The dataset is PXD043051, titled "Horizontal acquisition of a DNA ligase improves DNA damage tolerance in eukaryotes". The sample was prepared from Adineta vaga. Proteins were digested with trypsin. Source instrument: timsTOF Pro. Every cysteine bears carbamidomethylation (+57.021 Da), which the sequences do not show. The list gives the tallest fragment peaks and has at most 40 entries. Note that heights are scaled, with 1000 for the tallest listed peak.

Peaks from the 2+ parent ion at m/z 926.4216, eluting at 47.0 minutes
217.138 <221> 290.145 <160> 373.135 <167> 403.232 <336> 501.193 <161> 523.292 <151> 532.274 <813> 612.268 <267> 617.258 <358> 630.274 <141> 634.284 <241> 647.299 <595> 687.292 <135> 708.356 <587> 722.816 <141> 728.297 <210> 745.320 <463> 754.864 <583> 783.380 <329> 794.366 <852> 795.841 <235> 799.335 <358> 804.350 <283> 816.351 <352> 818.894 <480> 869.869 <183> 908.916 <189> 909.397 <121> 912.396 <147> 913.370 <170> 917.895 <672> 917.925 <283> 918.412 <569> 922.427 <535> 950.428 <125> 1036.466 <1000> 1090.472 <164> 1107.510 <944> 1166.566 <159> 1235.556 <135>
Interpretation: LMEENQANQFDEIDR (0.99)
Calculated monoisotopic mass: 1850.8105 Da | Explained intensity: 69% | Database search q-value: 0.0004
Interpreted peaks:
290.145  y2 +DR
403.232  y3 +I
532.274  y4 +E
647.299  y5 +D
794.366  y6 +F
922.427  y7 +Q
1036.466  y8 +N
1107.510  y9 +A
1235.556  y10 +Q
804.350  y13^2 +EEN
869.869  y14^2 +M
617.258  b5
745.320  b6 +Q
816.351  b7 +A
630.274  y5-NH3
1090.472  y9-NH3
795.841  y13-NH3^2
728.297  b6-NH3
799.335  b7-NH3
912.396  b8-H2O
913.370  b8-NH3
217.138  a2
917.895  precursor-NH3^2
373.135  int EEN
501.193  int EENQ